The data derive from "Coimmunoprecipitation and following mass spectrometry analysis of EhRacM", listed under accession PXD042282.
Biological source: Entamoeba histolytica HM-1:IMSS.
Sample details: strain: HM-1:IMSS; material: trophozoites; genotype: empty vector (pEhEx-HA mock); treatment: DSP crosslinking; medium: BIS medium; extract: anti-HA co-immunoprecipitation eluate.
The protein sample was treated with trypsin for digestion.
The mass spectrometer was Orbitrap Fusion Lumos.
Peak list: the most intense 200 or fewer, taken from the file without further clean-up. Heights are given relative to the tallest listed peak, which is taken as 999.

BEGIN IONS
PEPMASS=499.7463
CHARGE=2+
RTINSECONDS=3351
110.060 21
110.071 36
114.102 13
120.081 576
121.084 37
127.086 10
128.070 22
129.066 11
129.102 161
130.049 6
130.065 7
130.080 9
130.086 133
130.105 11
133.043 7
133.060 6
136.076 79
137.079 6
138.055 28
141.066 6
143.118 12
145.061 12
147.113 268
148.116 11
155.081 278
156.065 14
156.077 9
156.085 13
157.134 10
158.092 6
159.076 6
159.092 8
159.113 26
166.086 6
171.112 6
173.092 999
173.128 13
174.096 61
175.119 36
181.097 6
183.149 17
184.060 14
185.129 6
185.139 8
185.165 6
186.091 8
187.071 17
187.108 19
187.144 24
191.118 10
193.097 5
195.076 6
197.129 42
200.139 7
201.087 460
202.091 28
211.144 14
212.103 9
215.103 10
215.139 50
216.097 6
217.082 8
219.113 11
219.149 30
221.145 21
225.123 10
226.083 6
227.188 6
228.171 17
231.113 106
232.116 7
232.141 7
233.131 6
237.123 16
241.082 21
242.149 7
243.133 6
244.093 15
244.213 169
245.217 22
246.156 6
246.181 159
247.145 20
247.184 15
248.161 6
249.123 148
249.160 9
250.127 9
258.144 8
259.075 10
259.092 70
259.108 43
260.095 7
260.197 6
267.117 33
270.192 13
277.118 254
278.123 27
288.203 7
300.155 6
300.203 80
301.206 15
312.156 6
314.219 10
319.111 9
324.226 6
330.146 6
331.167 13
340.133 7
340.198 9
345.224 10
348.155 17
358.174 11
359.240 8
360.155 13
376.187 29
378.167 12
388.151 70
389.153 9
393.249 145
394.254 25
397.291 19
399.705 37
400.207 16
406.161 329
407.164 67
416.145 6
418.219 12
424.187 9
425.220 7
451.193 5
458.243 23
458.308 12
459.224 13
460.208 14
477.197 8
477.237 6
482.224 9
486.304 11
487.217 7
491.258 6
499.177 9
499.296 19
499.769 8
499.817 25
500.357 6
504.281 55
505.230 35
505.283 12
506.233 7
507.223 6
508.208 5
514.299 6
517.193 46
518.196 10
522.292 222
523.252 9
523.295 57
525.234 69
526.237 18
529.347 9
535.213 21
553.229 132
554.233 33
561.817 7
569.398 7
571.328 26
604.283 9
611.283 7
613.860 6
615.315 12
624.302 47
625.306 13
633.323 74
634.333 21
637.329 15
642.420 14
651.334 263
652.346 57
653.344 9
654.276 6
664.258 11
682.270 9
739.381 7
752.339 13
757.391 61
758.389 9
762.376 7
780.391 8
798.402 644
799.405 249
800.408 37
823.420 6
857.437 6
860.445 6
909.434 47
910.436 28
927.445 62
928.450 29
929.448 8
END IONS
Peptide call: AEFEEFVK
P(correct): 0.99
Modified residues: none
Error: +2.4 ppm
Explained intensity: 71%
Protein's organism: Entamoeba histolytica
Neutral mass: 997.478 Da
Peak labels: 147.113 is y(1) | 246.181 is y(2) | 393.249 is y(3) | 522.292 is y(4) | 651.334 is y(5) | 798.402 is y(6) | 399.705 is y(6)++ | 927.445 is y(7) | 201.087 is b(2) | 348.155 is b(3) | 477.197 is b(4) | 129.102 is y(1)-H2O | 130.086 is y(1)-NH3 | 228.171 is y(2)-H2O | 504.281 is y(4)-H2O | 633.323 is y(5)-H2O | 780.391 is y(6)-H2O | 909.434 is y(7)-H2O | 330.146 is b(3)-H2O | 173.092 is a(2) | 219.149 is FV-CO internal | 241.082 is EE-H2O internal | 247.145 is FV internal | 249.123 is EF-CO internal | 259.092 is EE internal | 259.108 is EF-H2O internal | 277.118 is EF internal | 358.174 is EFV-H2O internal | 376.187 is EFV internal | 388.151 is EFE-H2O internal | 406.161 is EFE internal | 505.230 is EEFV internal | 553.229 is FEEF internal | 120.081 is imm F | 121.084 is imm F M+1 | 148.116 is y(1) M+1 | 174.096 is a(2) M+1 | 202.091 is b(2) M+1 | 247.184 is y(2) M+1 | 250.127 is EF-CO internal M+1 | 260.095 is EE internal M+1 | 278.123 is EF internal M+1 | 389.153 is EFE-H2O internal M+1 | 394.254 is y(3) M+1 | 400.207 is y(6)++ M+1 | 407.164 is EFE internal M+1 | 505.283 is y(4)-H2O M+1 | 506.233 is EEFV internal M+1 | 523.295 is y(4) M+1 | 554.233 is FEEF internal M+1 | 799.405 is y(6) M+1 | 800.408 is y(6) M+2 | 910.436 is y(7)-H2O M+1 | 928.450 is y(7) M+1 | 929.448 is y(7) M+2